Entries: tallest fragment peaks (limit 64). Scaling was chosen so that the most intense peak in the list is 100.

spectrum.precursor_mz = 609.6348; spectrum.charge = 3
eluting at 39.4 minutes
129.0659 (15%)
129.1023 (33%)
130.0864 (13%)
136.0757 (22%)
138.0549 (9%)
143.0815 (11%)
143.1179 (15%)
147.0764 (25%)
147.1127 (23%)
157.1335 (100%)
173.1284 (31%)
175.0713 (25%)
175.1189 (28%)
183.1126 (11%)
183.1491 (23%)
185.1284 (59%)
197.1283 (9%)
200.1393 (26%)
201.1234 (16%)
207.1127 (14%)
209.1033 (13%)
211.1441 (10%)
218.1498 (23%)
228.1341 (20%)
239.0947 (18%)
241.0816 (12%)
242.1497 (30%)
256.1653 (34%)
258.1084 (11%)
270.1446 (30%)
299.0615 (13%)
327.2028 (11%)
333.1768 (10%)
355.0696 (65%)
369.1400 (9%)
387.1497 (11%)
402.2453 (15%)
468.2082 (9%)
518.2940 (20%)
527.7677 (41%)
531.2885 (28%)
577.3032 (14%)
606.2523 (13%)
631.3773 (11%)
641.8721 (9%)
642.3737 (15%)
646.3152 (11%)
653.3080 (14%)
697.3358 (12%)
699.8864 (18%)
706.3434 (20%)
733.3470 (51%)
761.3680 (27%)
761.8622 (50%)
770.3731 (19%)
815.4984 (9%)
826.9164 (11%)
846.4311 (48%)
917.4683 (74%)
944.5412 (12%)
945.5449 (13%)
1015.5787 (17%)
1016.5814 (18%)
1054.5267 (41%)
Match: SSIQEEVHALSDELNR - 0.99
Mods: none; Molecular formula: C75H123N23O30; Monoisotopic mass: 1825.8806 Da; Precursor error: +1.1 ppm; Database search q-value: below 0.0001; Protein match: Flagellin (flaA, B6EJF7); Position in protein: 110-125; Organism: Aliivibrio salmonicida; Observed mass: 1825.883 Da
Fragment ions:
917.4683: y8+
733.3470: y6+
761.8622: y13-NH3++
846.4311: y7+
1054.5267: y9+
527.7677: y9++
270.1446: b3-H2O+
531.2885: y4+
175.1189: y1+
147.0764: a2+
175.0713: b2+
706.3434: y12++
770.3731: y13++
402.2453: y3+
577.3032: y10++
697.3358: y12-H2O++
387.1497: int QEE
826.9164: y14++
646.3152: y5+
369.1400: int QEE-H2O

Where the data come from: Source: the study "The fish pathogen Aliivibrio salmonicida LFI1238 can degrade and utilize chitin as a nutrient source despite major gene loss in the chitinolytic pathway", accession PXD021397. The sample under study is from Aliivibrio salmonicida LFI1238. The sample: strain: LFI1238; medium: minimal medium with 1% beta-chitin as sole carbon source; time: mid-exponential phase. Digestion enzyme: trypsin. Instrument: Q Exactive (fragmentation by HCD).